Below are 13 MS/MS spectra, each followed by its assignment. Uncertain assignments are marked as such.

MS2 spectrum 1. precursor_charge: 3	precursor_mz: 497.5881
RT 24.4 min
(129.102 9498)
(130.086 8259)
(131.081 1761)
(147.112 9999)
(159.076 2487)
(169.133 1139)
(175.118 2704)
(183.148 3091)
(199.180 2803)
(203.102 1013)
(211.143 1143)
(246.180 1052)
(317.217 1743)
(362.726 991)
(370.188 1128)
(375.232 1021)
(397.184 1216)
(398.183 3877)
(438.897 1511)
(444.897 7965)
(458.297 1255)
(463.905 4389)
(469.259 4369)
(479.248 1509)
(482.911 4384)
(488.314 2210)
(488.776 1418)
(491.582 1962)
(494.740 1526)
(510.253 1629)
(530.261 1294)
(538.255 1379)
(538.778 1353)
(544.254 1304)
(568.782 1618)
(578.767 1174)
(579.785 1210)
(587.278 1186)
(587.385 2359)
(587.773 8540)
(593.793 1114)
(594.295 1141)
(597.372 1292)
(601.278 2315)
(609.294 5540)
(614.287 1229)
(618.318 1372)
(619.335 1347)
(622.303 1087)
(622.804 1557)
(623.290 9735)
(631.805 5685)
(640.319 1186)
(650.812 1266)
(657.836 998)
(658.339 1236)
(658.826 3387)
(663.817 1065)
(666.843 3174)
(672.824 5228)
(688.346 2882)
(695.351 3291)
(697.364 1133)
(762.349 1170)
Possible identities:
- TGPVAKPLADADAVK and a calcium ion in place of two protons (+37.947 Da), position not fixed by the fragments - 90%
Matched peaks: 147.112 is y1, 246.180 is y2, 317.217 is y3, 568.782 is y11(2+), 618.318 is y12(2+), 666.843 is y13(2+), 444.897 is y13(3+), 695.351 is y14(2+), 463.905 is y14(3+), 159.076 is b2, 494.740 is b10(2+), 530.261 is b11(2+), 587.773 is b12(2+), 623.290 is b13(2+), 672.824 is b14(2+), 129.102 is y1-H2O, 130.086 is y1-NH3, 657.836 is y13-H2O(2+), 578.767 is b12-H2O(2+), 614.287 is b13-H2O(2+), 663.817 is b14-H2O(2+), 131.081 is a2, 491.582 is prec-H2O(3+), 183.148 is internal PL-CO, 211.143 is internal PL, 658.339 is y13-H2O(2+) iso1

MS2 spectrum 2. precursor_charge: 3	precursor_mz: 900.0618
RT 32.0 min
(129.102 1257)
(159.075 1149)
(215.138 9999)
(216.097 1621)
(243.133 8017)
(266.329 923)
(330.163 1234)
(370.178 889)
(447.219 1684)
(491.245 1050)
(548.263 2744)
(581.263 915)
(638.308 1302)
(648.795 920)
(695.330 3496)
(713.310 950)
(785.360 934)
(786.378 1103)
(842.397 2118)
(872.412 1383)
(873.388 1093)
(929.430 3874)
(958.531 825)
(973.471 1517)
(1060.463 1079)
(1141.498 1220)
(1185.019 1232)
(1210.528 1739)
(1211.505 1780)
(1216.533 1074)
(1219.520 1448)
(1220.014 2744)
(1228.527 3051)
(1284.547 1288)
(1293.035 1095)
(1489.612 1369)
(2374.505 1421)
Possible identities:
- IESSYDKEEQSEENTSFFTNE[Carbamidomethyl]K - 65%
Matched peaks: 447.219 is y3, 548.263 is y4, 695.330 is y5, 842.397 is y6, 929.430 is y7, 1489.612 is y12, 1141.498 is y18(2+), 1185.019 is y19(2+), 1228.527 is y20(2+), 1293.035 is y21(2+), 243.133 is b2, 330.163 is b3, 648.795 is b11(2+), 713.310 is b12(2+), 129.102 is y1-H2O, 1219.520 is y20-H2O(2+), 1220.014 is y20-NH3(2+), 1284.547 is y21-NH3(2+), 215.138 is a2, 216.097 is internal QS

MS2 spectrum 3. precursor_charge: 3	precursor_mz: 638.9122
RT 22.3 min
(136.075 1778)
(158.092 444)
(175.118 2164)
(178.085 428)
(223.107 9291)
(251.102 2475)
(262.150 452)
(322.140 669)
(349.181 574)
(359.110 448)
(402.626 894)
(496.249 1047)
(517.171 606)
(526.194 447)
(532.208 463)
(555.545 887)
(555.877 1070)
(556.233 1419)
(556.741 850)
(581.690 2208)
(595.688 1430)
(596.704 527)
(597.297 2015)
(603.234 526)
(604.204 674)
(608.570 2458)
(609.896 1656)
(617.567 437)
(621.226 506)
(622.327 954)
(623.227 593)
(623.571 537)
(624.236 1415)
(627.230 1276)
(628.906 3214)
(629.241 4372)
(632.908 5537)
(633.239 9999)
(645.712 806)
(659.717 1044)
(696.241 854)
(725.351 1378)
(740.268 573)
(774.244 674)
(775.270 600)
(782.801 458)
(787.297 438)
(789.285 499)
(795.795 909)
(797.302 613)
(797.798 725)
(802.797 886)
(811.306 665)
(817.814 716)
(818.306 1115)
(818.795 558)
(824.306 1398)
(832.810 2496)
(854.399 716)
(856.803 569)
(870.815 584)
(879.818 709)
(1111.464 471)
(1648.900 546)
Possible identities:
- SYANNESPC[Carbamidomethyl]EQTFSSR plus a calcium ion in place of two protons (+37.947 Da), site not determined - 90%
Matched peaks: 175.118 is y1, 262.150 is y2, 349.181 is y3, 496.249 is y4, 597.297 is y5, 725.351 is y6, 854.399 is y7, 1111.464 is y9, 740.268 is y12(2+), 797.302 is y13(2+), 832.810 is y14(2+), 555.545 is y14(3+), 609.896 is y15(3+), 251.102 is b2, 322.140 is b3, 158.092 is y1-NH3, 824.306 is y14-NH3(2+), 532.208 is b5-H2O, 223.107 is a2, 632.908 is prec-H2O(3+), 633.239 is prec-NH3(3+), 136.075 is Imm-Y, 555.877 is y14(3+) iso1, 797.798 is y13(2+) iso1

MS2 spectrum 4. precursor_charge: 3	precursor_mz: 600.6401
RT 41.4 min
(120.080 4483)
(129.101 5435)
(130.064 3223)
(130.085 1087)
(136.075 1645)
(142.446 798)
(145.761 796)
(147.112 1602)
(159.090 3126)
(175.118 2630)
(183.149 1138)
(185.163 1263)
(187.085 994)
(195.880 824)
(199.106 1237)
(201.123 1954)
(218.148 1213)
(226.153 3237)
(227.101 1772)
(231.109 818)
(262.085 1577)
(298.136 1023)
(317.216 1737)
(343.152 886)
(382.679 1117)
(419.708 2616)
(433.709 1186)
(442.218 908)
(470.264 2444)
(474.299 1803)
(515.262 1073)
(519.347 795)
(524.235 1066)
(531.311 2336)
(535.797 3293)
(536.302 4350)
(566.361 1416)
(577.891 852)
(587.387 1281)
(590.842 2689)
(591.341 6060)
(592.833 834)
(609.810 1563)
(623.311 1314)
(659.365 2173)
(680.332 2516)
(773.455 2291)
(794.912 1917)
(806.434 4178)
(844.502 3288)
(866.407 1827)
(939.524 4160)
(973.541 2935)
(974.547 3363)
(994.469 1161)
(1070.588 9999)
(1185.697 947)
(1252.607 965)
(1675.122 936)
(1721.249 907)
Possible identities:
- LSHE[Carbamidomethyl]VGWQFQDVVAK - 35%
- LSH[Carbamidomethyl]EVGWQFQDVVAK - 35%
The doubt is over which residue is modified.
Matched peaks, taking the likeliest candidate: 147.112 is y1, 218.148 is y2, 317.216 is y3, 531.311 is y5, 659.365 is y6, 806.434 is y7, 201.123 is b2, 623.311 is b5, 680.332 is b6, 866.407 is b7, 433.709 is b7(2+), 994.469 is b8, 129.101 is y1-H2O, 130.085 is y1-NH3, 120.080 is Imm-F, 159.090 is Imm-W

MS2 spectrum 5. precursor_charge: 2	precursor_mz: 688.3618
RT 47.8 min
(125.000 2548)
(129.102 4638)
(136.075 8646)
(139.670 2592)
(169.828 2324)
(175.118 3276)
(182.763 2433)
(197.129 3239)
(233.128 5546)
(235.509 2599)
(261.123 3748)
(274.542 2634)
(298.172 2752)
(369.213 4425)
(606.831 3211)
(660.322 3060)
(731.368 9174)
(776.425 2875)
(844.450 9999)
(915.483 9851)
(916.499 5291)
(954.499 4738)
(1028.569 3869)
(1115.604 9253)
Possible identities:
- YPSLAIAED[Carbamidomethyl]IAR - 35%
- YPSLAIAE[Carbamidomethyl]DIAR - 35%
The doubt is over which residue is modified.
Matched peaks, taking the likeliest candidate: 175.118 is y1, 660.322 is y5, 731.368 is y6, 844.450 is y7, 915.483 is y8, 1028.569 is y9, 1115.604 is y10, 606.831 is y11(2+), 261.123 is b2, 233.128 is a2, 369.213 is internal PSLA, 136.075 is Imm-Y

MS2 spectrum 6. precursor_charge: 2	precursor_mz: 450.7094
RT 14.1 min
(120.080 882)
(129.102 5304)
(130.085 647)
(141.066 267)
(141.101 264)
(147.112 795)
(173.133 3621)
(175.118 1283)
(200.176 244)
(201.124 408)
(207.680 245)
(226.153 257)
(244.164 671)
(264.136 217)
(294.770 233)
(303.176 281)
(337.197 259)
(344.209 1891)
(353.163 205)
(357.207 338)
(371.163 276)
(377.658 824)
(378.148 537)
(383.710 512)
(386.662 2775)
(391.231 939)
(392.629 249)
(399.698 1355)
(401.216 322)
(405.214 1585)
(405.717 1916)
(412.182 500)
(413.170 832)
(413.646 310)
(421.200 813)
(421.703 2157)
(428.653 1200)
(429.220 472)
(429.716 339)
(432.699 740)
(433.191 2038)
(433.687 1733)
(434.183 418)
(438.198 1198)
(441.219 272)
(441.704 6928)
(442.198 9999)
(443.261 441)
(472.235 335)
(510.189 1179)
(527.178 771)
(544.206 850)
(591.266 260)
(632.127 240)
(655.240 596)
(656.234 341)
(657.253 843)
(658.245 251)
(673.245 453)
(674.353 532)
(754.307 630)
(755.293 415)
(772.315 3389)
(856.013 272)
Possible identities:
- KVEDFPK, carrying a calcium ion in place of two protons (+37.947 Da) at an undetermined site - 90%
Matched peaks: 147.112 is y1, 244.164 is y2, 391.231 is y3, 544.206 is y4, 673.245 is y5, 772.315 is y6, 386.662 is y6(2+), 357.207 is b3, 510.189 is b4, 657.253 is b5, 754.307 is b6, 377.658 is b6(2+), 129.102 is y1-H2O, 130.085 is y1-NH3, 226.153 is y2-H2O, 527.178 is y4-NH3, 655.240 is y5-H2O, 755.293 is y6-NH3, 378.148 is y6-NH3(2+), 200.176 is a2, 441.704 is prec-H2O(2+), 442.198 is prec-NH3(2+), 120.080 is Imm-F

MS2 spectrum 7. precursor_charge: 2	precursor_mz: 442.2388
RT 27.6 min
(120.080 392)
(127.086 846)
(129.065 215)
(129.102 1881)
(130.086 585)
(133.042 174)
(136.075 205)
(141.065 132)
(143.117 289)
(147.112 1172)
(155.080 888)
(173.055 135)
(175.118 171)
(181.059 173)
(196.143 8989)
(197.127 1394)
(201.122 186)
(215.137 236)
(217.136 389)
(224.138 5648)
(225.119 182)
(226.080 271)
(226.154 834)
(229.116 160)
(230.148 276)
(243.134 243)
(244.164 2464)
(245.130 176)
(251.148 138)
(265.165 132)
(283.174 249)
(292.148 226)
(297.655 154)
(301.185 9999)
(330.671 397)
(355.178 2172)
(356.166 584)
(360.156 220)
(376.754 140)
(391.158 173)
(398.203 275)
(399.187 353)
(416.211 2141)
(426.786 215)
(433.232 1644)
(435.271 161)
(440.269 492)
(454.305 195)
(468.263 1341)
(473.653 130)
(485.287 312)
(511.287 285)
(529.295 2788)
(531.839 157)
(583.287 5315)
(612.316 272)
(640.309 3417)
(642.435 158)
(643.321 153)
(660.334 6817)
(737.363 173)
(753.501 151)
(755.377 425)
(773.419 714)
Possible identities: unassigned

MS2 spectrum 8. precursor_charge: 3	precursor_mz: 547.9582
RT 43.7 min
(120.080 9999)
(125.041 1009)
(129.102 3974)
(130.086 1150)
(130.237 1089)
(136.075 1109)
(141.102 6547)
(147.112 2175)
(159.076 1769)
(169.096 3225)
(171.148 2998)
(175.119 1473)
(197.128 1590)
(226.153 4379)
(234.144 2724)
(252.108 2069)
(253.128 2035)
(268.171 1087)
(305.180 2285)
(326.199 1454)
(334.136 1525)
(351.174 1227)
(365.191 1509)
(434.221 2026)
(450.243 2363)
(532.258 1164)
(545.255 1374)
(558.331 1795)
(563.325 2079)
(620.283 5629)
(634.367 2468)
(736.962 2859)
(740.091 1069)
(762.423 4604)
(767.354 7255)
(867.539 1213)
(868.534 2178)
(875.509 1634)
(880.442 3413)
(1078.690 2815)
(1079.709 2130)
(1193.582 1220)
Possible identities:
- VVNHIAQLFE[Carbamidomethyl]EASK - 70%
Matched peaks: 147.112 is y1, 234.144 is y2, 305.180 is y3, 434.221 is y4, 620.283 is y5, 767.354 is y6, 880.442 is y7, 450.243 is b4, 563.325 is b5, 634.367 is b6, 762.423 is b7, 875.509 is b8, 129.102 is y1-H2O, 130.086 is y1-NH3, 171.148 is a2, 159.076 is internal AS, 252.108 is internal NH, 334.136 is internal FE[Carbamidomethyl], 351.174 is internal VNH, 365.191 is internal NHI, 120.080 is Imm-F

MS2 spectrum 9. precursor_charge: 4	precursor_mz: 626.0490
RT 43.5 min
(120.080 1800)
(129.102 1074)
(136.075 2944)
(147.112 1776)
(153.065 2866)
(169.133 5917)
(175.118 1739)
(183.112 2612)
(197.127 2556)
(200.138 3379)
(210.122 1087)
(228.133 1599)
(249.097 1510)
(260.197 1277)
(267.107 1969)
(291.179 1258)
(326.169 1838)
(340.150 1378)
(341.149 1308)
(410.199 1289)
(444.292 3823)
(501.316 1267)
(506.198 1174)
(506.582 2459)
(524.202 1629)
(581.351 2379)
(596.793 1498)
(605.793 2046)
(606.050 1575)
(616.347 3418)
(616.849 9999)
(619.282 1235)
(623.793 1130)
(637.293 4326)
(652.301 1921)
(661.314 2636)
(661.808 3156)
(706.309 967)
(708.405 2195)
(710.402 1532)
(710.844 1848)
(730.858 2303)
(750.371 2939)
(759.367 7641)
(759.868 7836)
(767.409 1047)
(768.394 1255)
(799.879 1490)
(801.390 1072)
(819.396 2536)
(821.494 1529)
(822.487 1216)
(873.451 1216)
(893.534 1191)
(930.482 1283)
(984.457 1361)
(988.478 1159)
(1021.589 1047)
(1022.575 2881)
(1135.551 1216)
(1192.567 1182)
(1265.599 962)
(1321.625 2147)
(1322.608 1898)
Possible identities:
- EHQELLSM[Oxidation]PVEFDYE[Carbamidomethyl]HGLVR - 30%
- EHQELLSM[Oxidation]PVE[Carbamidomethyl]FDYEHGLVR - 25%
- EHQELLSM[Oxidation]PVEFD[Carbamidomethyl]YEHGLVR - 15%
The doubt is over which residue is modified.
Matched peaks, taking the likeliest candidate: 175.118 is y1, 444.292 is y4, 581.351 is y5, 291.179 is y5(2+), 767.409 is y6, 930.482 is y7, 1192.567 is y9, 596.793 is y9(2+), 1321.625 is y10, 661.314 is y10(2+), 710.844 is y11(2+), 759.367 is y12(2+), 506.582 is y12(3+), 267.107 is b2, 524.202 is b4, 637.293 is b5, 750.371 is b6, 984.457 is b8, 652.301 is y10-H2O(2+), 249.097 is b2-H2O, 506.198 is b4-H2O, 619.282 is b5-H2O, 819.396 is b7-H2O, 410.199 is b7-H2O(2+), 169.133 is internal PV-CO, 197.127 is internal PV, 326.169 is internal PVE, 120.080 is Imm-F, 136.075 is Imm-Y, 759.868 is y12(2+) iso1

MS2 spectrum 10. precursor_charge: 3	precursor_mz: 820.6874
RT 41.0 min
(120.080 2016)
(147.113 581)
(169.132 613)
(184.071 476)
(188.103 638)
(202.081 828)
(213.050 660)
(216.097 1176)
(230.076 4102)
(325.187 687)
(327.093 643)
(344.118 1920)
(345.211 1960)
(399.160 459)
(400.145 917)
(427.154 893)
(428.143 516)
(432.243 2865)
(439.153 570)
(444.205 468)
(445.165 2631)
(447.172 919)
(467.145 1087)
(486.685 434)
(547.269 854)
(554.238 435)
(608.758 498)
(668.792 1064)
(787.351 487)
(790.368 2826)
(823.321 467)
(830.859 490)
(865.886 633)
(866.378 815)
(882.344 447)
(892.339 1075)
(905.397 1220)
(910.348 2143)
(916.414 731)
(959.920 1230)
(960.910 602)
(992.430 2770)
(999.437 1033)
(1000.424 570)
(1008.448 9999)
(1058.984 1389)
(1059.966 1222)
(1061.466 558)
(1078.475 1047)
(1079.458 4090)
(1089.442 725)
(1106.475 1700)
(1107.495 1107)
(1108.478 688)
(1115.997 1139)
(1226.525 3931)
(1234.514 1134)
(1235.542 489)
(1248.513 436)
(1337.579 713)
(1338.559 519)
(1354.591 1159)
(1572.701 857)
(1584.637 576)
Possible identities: no reliable match

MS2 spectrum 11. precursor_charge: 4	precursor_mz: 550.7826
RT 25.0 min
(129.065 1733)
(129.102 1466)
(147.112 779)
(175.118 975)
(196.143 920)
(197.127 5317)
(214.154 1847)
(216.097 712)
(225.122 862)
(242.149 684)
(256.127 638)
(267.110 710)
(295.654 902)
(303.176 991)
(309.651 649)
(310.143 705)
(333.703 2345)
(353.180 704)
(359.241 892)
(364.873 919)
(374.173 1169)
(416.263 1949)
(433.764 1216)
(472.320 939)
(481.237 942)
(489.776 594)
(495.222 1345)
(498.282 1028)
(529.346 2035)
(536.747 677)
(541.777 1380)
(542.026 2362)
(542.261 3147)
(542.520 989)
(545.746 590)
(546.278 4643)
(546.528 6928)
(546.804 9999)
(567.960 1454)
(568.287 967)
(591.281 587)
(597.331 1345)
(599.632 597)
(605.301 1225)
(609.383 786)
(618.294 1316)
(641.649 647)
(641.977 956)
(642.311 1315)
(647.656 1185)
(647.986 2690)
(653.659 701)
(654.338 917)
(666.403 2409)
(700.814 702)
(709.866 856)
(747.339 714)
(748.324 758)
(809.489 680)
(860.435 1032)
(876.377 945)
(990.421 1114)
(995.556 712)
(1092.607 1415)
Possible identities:
- QIQEHEQNTPETVH[Carbamidomethyl]LIAR - 45%
Matched peaks: 175.118 is y1, 359.241 is y3, 472.320 is y4, 666.403 is y5, 333.703 is y5(2+), 433.764 is y7(2+), 995.556 is y8, 498.282 is y8(2+), 1092.607 is y9, 546.804 is y9(2+), 364.873 is y9(3+), 597.331 is y10(2+), 567.960 is y14(3+), 653.659 is y16(3+), 242.149 is b2, 489.776 is y8-NH3(2+), 709.866 is y12-NH3(2+), 225.122 is b2-NH3, 353.180 is b3-NH3, 481.237 is b4-H2O, 618.294 is b5-H2O, 309.651 is b5-H2O(2+), 310.143 is b5-NH3(2+), 747.339 is b6-H2O, 748.324 is b6-NH3, 374.173 is b6-H2O(2+), 876.377 is b7-NH3, 990.421 is b8-NH3, 495.222 is b8-H2O(2+), 545.746 is b9-H2O(2+), 214.154 is a2, 546.278 is prec-H2O(4+), 546.528 is prec-NH3(4+), 216.097 is internal NT

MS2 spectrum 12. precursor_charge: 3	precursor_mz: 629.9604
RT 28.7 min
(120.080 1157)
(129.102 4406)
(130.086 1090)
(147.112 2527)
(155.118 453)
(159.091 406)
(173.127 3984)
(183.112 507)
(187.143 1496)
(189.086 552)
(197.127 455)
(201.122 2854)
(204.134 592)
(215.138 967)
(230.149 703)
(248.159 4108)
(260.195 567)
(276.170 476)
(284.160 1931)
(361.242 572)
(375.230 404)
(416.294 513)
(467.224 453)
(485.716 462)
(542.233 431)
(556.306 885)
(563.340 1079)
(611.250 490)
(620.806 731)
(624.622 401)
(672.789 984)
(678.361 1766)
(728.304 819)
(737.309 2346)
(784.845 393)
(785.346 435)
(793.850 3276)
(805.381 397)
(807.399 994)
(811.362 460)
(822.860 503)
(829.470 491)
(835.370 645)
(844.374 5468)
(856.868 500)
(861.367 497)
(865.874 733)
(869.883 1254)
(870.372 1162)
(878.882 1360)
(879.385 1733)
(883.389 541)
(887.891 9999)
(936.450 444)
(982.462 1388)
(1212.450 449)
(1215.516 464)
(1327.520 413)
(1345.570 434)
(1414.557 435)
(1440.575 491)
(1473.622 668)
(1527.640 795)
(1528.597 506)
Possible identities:
- ISTLEEEQEEDTTITK with a sodium ion in place of a proton (+21.982 Da); the site is not settled - 90%
Matched peaks: 147.112 is y1, 248.159 is y2, 361.242 is y3, 563.340 is y5, 678.361 is y6, 807.399 is y7, 936.450 is y8, 1215.516 is y10, 672.789 is y11(2+), 1473.622 is y12, 737.309 is y12(2+), 793.850 is y13(2+), 844.374 is y14(2+), 887.891 is y15(2+), 201.122 is b2, 129.102 is y1-H2O, 130.086 is y1-NH3, 230.149 is y2-H2O, 728.304 is y12-H2O(2+), 784.845 is y13-H2O(2+), 785.346 is y13-NH3(2+), 835.370 is y14-H2O(2+), 878.882 is y15-H2O(2+), 879.385 is y15-NH3(2+), 183.112 is b2-H2O, 284.160 is b3-H2O, 173.127 is a2, 187.143 is internal TL-CO, 189.086 is internal ST, 197.127 is internal TL-H2O, 215.138 is internal TL

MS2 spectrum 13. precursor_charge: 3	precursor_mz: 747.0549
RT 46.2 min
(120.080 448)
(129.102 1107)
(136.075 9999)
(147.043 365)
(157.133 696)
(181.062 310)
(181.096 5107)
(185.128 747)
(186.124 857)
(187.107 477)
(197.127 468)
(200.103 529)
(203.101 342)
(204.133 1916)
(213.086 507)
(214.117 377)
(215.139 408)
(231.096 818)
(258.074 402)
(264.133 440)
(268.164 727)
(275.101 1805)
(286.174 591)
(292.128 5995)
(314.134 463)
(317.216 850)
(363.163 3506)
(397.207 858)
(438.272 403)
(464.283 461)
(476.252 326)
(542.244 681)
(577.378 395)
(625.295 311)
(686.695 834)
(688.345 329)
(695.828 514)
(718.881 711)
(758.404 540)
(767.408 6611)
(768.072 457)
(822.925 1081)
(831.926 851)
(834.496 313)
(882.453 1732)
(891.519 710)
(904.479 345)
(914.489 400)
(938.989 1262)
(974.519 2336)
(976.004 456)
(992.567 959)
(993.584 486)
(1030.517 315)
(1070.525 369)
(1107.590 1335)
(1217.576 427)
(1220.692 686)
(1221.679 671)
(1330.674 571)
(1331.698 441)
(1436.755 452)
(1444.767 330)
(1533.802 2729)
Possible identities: none found

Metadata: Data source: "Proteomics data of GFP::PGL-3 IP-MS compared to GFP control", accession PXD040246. Material from Caenorhabditis elegans was analysed. Experimental condition: material: embryos; treatment: heat stress (26 °C); extract: GFP-Trap immunoprecipitation. Cleaved with trypsin. The instrument in this experiment was Orbitrap Exploris 480; ions were fragmented by HCD.